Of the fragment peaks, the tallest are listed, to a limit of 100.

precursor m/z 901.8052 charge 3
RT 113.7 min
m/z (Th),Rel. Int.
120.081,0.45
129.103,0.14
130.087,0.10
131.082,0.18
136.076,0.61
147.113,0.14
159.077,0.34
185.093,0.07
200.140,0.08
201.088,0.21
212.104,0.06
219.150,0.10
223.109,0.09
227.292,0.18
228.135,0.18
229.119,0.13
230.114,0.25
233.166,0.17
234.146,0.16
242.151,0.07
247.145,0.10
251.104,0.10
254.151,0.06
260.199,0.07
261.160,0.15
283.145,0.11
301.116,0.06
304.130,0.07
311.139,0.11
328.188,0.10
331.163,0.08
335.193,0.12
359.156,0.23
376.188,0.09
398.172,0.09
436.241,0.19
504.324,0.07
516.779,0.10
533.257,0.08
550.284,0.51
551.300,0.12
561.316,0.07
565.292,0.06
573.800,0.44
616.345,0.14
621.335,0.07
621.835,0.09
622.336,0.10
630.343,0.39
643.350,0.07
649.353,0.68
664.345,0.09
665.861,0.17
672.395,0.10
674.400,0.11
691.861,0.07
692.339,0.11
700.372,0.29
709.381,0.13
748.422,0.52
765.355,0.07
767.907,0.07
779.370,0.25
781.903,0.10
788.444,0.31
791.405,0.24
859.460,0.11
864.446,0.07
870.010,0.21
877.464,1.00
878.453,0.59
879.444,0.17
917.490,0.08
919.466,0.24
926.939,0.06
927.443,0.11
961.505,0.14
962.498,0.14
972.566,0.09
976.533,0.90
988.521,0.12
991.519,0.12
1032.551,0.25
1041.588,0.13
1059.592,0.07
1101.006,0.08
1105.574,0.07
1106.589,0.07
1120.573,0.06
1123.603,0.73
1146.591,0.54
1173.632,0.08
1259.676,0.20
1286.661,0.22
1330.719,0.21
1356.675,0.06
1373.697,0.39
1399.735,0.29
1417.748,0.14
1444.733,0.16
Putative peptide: SAAEPVHVQLNLASYFVEVVNTTSK
Probability correct: 0.99
Explained intensity: 76%
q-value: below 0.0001
Neutral mass: 2702.394 Da
Stretches of unproven order: S1-A2, P5-H7
Peaks accounted for: imm. F at 120.081, y1-H2O at 129.103, y1-NH3 at 130.087, a2 at 131.082, imm. Y at 136.076, y1 at 147.113, b2 at 159.077, int VQ-CO at 200.140, int AE at 201.088, b3-H2O at 212.104, int FV-CO at 219.150, int SY-CO at 223.109, int VQ at 228.135, int VE at 229.119, b3 at 230.114, y2 at 234.146, int QL at 242.151, int FV at 247.145, int SY at 251.104, int YF-CO at 283.145, int YF at 311.139, int VEV at 328.188, a4 at 331.163, y3 at 335.193, b4 at 359.156, int FVE at 376.188, int SYF at 398.172, y4 at 436.241, b10(2+) at 516.779, y5-NH3 at 533.257, y5 at 550.284, int PVHVQ at 561.316, b11-NH3(2+) at 565.292, b11(2+) at 573.800, b12-H2O(2+) at 621.335, b12-NH3(2+) at 621.835, b12-NH3(2+) 13C at 622.336, b12(2+) at 630.343, y6 at 649.353, a7 at 664.345, b13(2+) at 665.861, int PVHVQL at 674.400, b7 at 692.339, b14-H2O(2+) at 700.372, b14(2+) at 709.381, y7 at 748.422, b15-H2O(2+) at 781.903, b8 at 791.405, y8-H2O at 859.460, b16(2+) at 864.446, y8 at 877.464, b9 at 919.466, y9 at 976.533, b10 at 1032.551, y10 at 1123.603, b11 at 1146.591, b12 at 1259.676, y11 at 1286.661, b13 at 1330.719, y12-NH3 at 1356.675, y12 at 1373.697, b14-H2O at 1399.735, b14 at 1417.748, y13 at 1444.733

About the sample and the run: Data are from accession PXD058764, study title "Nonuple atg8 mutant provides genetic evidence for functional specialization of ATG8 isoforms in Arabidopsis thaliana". Source species: Arabidopsis thaliana. Recorded for this sample: strain: Col-0; material: seedlings, 7-day-old; extract: streptavidin pull-down of biotinylated proteins, on-bead trypsin digest. Proteins were proteolysed with trypsin. The mass spectrometer used was Orbitrap Exploris 480, with HCD as the fragmentation method.